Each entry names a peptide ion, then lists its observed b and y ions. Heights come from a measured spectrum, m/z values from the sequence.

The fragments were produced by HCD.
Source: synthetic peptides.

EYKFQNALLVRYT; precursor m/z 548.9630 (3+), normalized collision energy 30
• picco 120.07 int. 20 "y1"
• picco 283.13 int. 20 "y2"
• picco 326.19 int. 40 "y5^2+"
• picco 405.69 int. 30 "b6^2+"
• picco 439.23 int. 110 "y3"
• picco 441.21 int. 30 "b7^2+"
• picco 538.30 int. 559 "y4"
• picco 539.31 int. 130 "y9^2+"
• picco 651.38 int. 999 "y5"
• picco 676.89 int. 40 "y11^2+"
• picco 696.34 int. 20 "b5"
• picco 764.47 int. 430 "y6"
• picco 810.38 int. 30 "b6"
• picco 835.50 int. 50 "y7"
• picco 881.42 int. 60 "b7"
• picco 949.55 int. 20 "y8"
• picco 994.50 int. 10 "b8"

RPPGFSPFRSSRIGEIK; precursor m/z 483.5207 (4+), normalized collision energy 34
• picco 147.11 int. 230 "y1"
• picco 254.16 int. 20 "b2"
• picco 260.20 int. 170 "y2"
• picco 321.67 int. 20 "b6^2+"
• picco 408.24 int. 70 "b4"
• picco 458.25 int. 30 "b12^3+"
• picco 514.95 int. 40 "b14^3+"
• picco 555.30 int. 60 "b5"
• picco 557.96 int. 999 "b15^3+"
• picco 559.97 int. 40 "y15^3+"
• picco 592.32 int. 60 "y16^3+"
• picco 595.66 int. 140 "b16^3+"
• picco 642.34 int. 30 "b6"
• picco 645.37 int. 30 "y11^2+"
• picco 688.89 int. 20 "y12^2+"
• picco 762.42 int. 10 "y13^2+"
• picco 790.93 int. 20 "y14^2+"
• picco 839.46 int. 50 "y15^2+"

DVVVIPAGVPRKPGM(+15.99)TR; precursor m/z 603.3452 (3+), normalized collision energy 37
• picco 175.12 int. 132 "y1"
• picco 215.10 int. 867 "b2"
• picco 276.17 int. 29 "y2"
• picco 314.17 int. 925 "b3"
• picco 413.24 int. 250 "b4"
• picco 479.77 int. 44 "y8^2+"
• picco 526.32 int. 29 "b5"
• picco 557.81 int. 73 "y10^2+"
• picco 577.28 int. 29 "y5"
• picco 593.33 int. 88 "y11^2+"
• picco 641.86 int. 999 "y12^2+"
• picco 698.40 int. 309 "y13^2+"
• picco 747.93 int. 338 "y14^2+"
• picco 797.47 int. 162 "y15^2+"

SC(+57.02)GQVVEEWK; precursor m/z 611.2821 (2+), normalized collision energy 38
• picco 147.11 int. 330 "y1"
• picco 248.07 int. 799 "b2"
• picco 305.09 int. 150 "b3"
• picco 333.19 int. 999 "y2"
• picco 345.68 int. 10 "y5^2+"
• picco 433.15 int. 140 "b4"
• picco 462.23 int. 290 "y3"
• picco 532.22 int. 60 "b5"
• picco 591.28 int. 470 "y4"
• picco 690.35 int. 529 "y5"
• picco 789.41 int. 360 "y6"
• picco 917.47 int. 50 "y7"
• picco 974.49 int. 430 "y8"

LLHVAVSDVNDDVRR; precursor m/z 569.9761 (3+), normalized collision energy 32
• picco 175.12 int. 80 "y1"
• picco 215.65 int. 90 "y3^2+"
• picco 273.16 int. 70 "y4^2+"
• picco 364.23 int. 310 "b3"
• picco 387.70 int. 10 "y6^2+"
• picco 430.29 int. 50 "y3"
• picco 437.23 int. 300 "y7^2+"
• picco 463.30 int. 50 "b4"
• picco 534.34 int. 10 "b5"
• picco 538.26 int. 120 "y9^2+"
• picco 545.32 int. 50 "y4"
• picco 587.79 int. 170 "y10^2+"
• picco 623.31 int. 999 "y11^2+"
• picco 633.41 int. 10 "b6"
• picco 672.85 int. 799 "y12^2+"
• picco 741.38 int. 260 "y13^2+"
• picco 797.92 int. 20 "y14^2+"
• picco 1075.51 int. 10 "y9"

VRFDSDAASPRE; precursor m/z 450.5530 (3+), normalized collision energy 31
• picco 148.06 int. 190 "y1"
• picco 201.11 int. 90 "y3^2+"
• picco 244.63 int. 90 "y4^2+"
• picco 256.18 int. 50 "b2"
• picco 259.64 int. 20 "b4^2+"
• picco 280.15 int. 10 "y5^2+"
• picco 303.16 int. 40 "b5^2+"
• picco 304.16 int. 40 "y2"
• picco 315.66 int. 20 "y6^2+"
• picco 360.67 int. 70 "b6^2+"
• picco 396.19 int. 40 "b7^2+"
• picco 401.21 int. 659 "y3"
• picco 475.22 int. 10 "b9^2+"
• picco 488.25 int. 999 "y4"
• picco 518.27 int. 210 "b4"
• picco 559.28 int. 749 "y5"
• picco 605.30 int. 140 "b5"
• picco 630.32 int. 180 "y6"
• picco 720.33 int. 959 "b6"
• picco 745.35 int. 30 "y7"
• picco 791.37 int. 440 "b7"
• picco 862.41 int. 100 "b8"

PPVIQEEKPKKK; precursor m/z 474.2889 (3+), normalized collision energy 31
• picco 147.11 int. 200 "y1"
• picco 195.11 int. 30 "b2"
• picco 275.21 int. 100 "y2"
• picco 294.18 int. 70 "b3"
• picco 314.73 int. 310 "y5^2+"
• picco 379.25 int. 30 "y6^2+"
• picco 403.30 int. 50 "y3"
• picco 407.27 int. 110 "b4"
• picco 500.36 int. 40 "y4"
• picco 507.80 int. 50 "y8^2+"
• picco 535.32 int. 110 "b5"
• picco 564.34 int. 250 "y9^2+"
• picco 573.83 int. 130 "b10^2+"
• picco 613.88 int. 220 "y10^2+"
• picco 628.45 int. 220 "y5"
• picco 637.88 int. 150 "b11^2+"
• picco 662.40 int. 999 "y11^2+"
• picco 664.37 int. 200 "b6"
• picco 757.49 int. 40 "y6"
• picco 793.41 int. 160 "b7"
• picco 886.54 int. 70 "y7"
• picco 1014.59 int. 60 "y8"
• picco 1018.56 int. 20 "b9"
• picco 1127.68 int. 50 "y9"

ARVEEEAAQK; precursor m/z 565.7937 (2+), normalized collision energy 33
• picco 147.11 int. 350 "y1"
• picco 275.17 int. 90 "y2"
• picco 346.21 int. 120 "y3"
• picco 357.67 int. 40 "b6^2+"
• picco 393.19 int. 110 "b7^2+"
• picco 417.25 int. 110 "y4"
• picco 428.71 int. 80 "b8^2+"
• picco 456.26 int. 70 "b4"
• picco 546.29 int. 40 "y5"
• picco 585.30 int. 110 "b5"
• picco 714.34 int. 420 "b6"
• picco 785.38 int. 649 "b7"
• picco 804.37 int. 50 "y7"
• picco 856.42 int. 999 "b8"
• picco 903.44 int. 90 "y8"
• picco 984.47 int. 589 "b9"

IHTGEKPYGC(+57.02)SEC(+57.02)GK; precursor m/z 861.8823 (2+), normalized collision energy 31
• picco 147.11 int. 30 "y1"
• picco 204.13 int. 100 "y2"
• picco 251.15 int. 939 "b2"
• picco 352.20 int. 260 "b3"
• picco 364.16 int. 300 "y3"
• picco 409.22 int. 40 "b4"
• picco 493.21 int. 60 "y4"
• picco 538.26 int. 210 "b5"
• picco 580.24 int. 110 "y5"
• picco 593.26 int. 20 "y10^2+"
• picco 666.36 int. 200 "b6"
• picco 680.30 int. 20 "b12^2+"
• picco 686.29 int. 20 "y12^2+"
• picco 736.81 int. 390 "y13^2+"
• picco 740.27 int. 60 "y6"
• picco 760.32 int. 50 "b13^2+"
• picco 763.41 int. 20 "b7"
• picco 788.83 int. 50 "b14^2+"
• picco 797.29 int. 220 "y7"
• picco 805.34 int. 629 "y14^2+"
• picco 926.47 int. 60 "b8"
• picco 960.35 int. 70 "y8"
• picco 983.49 int. 20 "b9"
• picco 1057.41 int. 999 "y9"
• picco 1143.53 int. 20 "b10"
• picco 1185.50 int. 170 "y10"
• picco 1230.56 int. 20 "b11"
• picco 1314.55 int. 50 "y11"
• picco 1359.60 int. 90 "b12"
• picco 1371.57 int. 320 "y12"
• picco 1472.61 int. 559 "y13"
• picco 1519.63 int. 20 "b13"
• picco 1576.65 int. 10 "b14"

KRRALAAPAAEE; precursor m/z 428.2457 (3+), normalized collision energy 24
• picco 148.06 int. 330 "y1"
• picco 277.10 int. 30 "y2"
• picco 384.25 int. 30 "b7^2+"
• picco 432.78 int. 10 "b8^2+"
• picco 468.30 int. 320 "b9^2+"
• picco 503.82 int. 859 "b10^2+"
• picco 568.34 int. 999 "b11^2+"

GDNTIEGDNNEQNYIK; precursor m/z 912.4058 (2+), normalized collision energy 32
• picco 147.11 int. 280 "y1"
• picco 173.06 int. 100 "b2"
• picco 260.20 int. 210 "y2"
• picco 287.10 int. 170 "b3"
• picco 388.15 int. 589 "b4"
• picco 423.26 int. 180 "y3"
• picco 501.23 int. 70 "b5"
• picco 537.30 int. 350 "y4"
• picco 665.36 int. 250 "y5"
• picco 794.40 int. 130 "y6"
• picco 908.45 int. 110 "y7"
• picco 1022.49 int. 260 "y8"
• picco 1137.52 int. 140 "y9"
• picco 1194.54 int. 849 "y10"
• picco 1323.58 int. 999 "y11"
• picco 1436.67 int. 230 "y12"
• picco 1537.71 int. 30 "y13"

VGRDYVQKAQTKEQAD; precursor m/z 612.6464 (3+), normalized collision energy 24
• picco 205.08 int. 400 "y2"
• picco 409.71 int. 200 "b7^2+"
• picco 473.76 int. 400 "b8^2+"
• picco 509.28 int. 999 "b9^2+"
• picco 573.31 int. 599 "b10^2+"
• picco 623.83 int. 400 "b11^2+"
• picco 687.88 int. 200 "b12^2+"
• picco 690.36 int. 599 "b6"
• picco 691.33 int. 599 "y6"
• picco 752.40 int. 200 "b13^2+"
• picco 816.43 int. 400 "b14^2+"
• picco 818.42 int. 799 "b7"
• picco 819.38 int. 599 "y7"
• picco 890.42 int. 599 "y8"

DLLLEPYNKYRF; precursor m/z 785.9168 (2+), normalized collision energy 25
• picco 229.12 int. 370 "b2"
• picco 322.19 int. 30 "y2"
• picco 342.20 int. 689 "b3"
• picco 455.29 int. 240 "b4"
• picco 485.25 int. 50 "y3"
• picco 494.26 int. 180 "y7^2+"
• picco 558.78 int. 80 "y8^2+"
• picco 584.33 int. 130 "b5"
• picco 613.35 int. 20 "y4"
• picco 615.32 int. 210 "y9^2+"
• picco 671.86 int. 290 "y10^2+"
• picco 703.38 int. 70 "b11^2+"
• picco 727.39 int. 30 "y5"
• picco 728.40 int. 110 "y11^2+"
• picco 890.45 int. 30 "y6"
• picco 987.50 int. 999 "y7"
• picco 1116.55 int. 350 "y8"
• picco 1229.63 int. 210 "y9"
• picco 1342.72 int. 40 "y10"